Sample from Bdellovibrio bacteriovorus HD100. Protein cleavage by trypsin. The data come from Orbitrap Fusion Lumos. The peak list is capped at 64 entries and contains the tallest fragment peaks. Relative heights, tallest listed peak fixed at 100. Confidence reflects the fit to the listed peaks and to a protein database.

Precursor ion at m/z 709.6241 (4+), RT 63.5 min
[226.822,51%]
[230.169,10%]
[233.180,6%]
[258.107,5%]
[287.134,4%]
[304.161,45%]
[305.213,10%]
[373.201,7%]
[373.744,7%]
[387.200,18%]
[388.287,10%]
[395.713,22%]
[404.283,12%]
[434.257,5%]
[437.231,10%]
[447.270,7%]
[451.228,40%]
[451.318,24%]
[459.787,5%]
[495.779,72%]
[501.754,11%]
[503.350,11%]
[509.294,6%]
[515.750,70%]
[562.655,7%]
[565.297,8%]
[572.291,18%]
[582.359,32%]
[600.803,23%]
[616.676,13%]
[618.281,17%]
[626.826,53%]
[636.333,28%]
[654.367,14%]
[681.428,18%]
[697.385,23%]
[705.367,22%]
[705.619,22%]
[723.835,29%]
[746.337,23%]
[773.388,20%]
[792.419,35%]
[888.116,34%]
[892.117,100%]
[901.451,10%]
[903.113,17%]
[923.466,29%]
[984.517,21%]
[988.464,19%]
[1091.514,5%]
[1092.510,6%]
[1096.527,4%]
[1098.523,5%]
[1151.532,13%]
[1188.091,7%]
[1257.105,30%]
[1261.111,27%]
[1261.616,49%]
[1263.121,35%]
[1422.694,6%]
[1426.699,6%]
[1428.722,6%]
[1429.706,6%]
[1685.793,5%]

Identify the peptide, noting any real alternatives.
- (tmtpro)-VVSREDFDK(tmtpro)YLEQGQEER - very high

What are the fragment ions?
b6++ 495.779 | b8++ 626.826 | y2+ 304.161 | y10++ 792.419 | y12++ 923.466 | y6+ 746.337 | b12+++ 697.385 | prec-NH3++++ 705.367 | prec-NH3++++ isotope 705.619 | y8+ 988.464 | y5+ 618.281 | b11+++ 654.367 | b10+++ 616.676 | y9+ 1151.532 | b1+ 404.283 | b2+ 503.350 | cleaved tag 305.213 | b4++ 373.744 | y2-NH3+ 287.134
Probably co-isolated: (tmtpro)-EMAHQELGMDVMK(tmtpro)/3 at m/z 709.70, with y1+ 451.318 | b2+ 565.297 | y2+ 582.359 | b3+ 636.333 | y3+ 681.428 | b4+ 773.388 | b5+ 901.451 | y6+ 984.517